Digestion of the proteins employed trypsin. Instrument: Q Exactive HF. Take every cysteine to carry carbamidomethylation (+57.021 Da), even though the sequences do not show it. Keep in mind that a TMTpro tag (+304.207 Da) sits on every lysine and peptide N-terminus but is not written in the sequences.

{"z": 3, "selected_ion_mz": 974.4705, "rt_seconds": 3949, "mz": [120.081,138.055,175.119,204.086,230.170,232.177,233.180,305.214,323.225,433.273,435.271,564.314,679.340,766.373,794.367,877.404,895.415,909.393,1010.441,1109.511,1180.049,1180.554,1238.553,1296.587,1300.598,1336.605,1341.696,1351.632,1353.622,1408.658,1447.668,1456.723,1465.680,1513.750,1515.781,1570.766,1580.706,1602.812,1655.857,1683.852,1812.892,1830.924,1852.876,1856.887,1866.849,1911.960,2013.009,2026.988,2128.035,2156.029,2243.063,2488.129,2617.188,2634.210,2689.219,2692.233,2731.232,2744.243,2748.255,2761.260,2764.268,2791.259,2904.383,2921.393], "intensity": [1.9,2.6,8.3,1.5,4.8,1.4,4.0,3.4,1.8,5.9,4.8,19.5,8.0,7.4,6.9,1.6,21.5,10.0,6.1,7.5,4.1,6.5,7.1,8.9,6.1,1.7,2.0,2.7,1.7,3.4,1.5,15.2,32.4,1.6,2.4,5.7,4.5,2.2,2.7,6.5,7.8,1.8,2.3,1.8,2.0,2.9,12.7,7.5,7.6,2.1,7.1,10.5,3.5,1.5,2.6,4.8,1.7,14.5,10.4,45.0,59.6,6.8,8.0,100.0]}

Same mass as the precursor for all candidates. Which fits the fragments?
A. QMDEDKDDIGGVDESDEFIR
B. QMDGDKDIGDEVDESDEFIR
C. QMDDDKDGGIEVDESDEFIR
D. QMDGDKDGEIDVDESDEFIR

The answer is QMDDDKDGGIEVDESDEFIR, option C.

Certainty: 0.99
Fragment annotation: y1 (175.119), y3 (435.271), y6 (766.373), y7 (895.415), y8 (1010.441), y9 (1109.511), y10 (1238.553), y11 (1351.632), y12 (1408.658), y13 (1465.680), y14 (1580.706), y15 (2013.009), y16 (2128.035), b1 (433.273), b2 (564.314), b3 (679.340), b4 (794.367), b5 (909.393), b6 (1341.696), b7 (1456.723), b8 (1513.750), b9 (1570.766), b10 (1683.852), b11 (1812.892), b12 (1911.960), b13 (2026.988), b14 (2156.029), b15 (2243.063), b18 (2634.210), y7-H2O (877.404), y13-H2O (1447.668), b18-NH3 (2617.188), a10 (1655.857), p (2921.393), immonium F (120.081), tag ion (305.214)